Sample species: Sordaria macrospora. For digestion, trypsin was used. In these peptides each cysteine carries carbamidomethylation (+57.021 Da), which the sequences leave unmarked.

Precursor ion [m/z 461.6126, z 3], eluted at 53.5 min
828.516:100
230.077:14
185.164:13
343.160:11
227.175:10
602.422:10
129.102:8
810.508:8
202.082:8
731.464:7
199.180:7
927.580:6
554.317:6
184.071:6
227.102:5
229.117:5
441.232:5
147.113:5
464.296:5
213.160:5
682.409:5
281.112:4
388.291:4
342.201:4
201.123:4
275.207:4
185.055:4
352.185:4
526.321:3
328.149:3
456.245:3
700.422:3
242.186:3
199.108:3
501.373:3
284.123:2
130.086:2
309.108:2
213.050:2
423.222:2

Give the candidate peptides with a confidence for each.
NDILVPETLLKK
Estimated probability: 99%

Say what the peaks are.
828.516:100 y(7)
230.077:14 b(2)
185.164:13 LV-CO internal
343.160:11 b(3)
227.175:10 IL internal
602.422:10 y(5)
129.102:8 y(1)-H2O
810.508:8 y(7)-H2O
202.082:8 a(2)
731.464:7 y(6)
199.180:7 IL-CO internal
927.580:6 y(8)
554.317:6 PETLL internal
184.071:6 unknown
227.102:5 PE internal
229.117:5 DI internal
441.232:5 PETL internal
147.113:5 y(1)
464.296:5 y(8) 2+
213.160:5 LV internal
682.409:5 PETLLK internal
281.112:4 unknown
388.291:4 y(3)
342.201:4 DIL internal
201.123:4 DI-CO internal
275.207:4 y(2)
185.055:4 unknown
352.185:4 unknown
526.321:3 unknown
328.149:3 PET internal
456.245:3 b(4)
700.422:3 unknown
242.186:3 LK internal
199.108:3 PE-CO internal
501.373:3 y(4)
284.123:2 unknown
130.086:2 y(1)-NH3
309.108:2 unknown
213.050:2 b(2)-NH3
423.222:2 unknown

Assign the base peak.
The signal at m/z 828.516 is annotated y(7): the last 7 residues (PETLLKK), charge 1+.

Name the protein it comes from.
60S ribosomal protein L7 (SMACR_02108, A0A8S8ZG88), residues 9 to 20.

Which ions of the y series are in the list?
y1, y2, y3, y4, y5, y6, y7 and y8.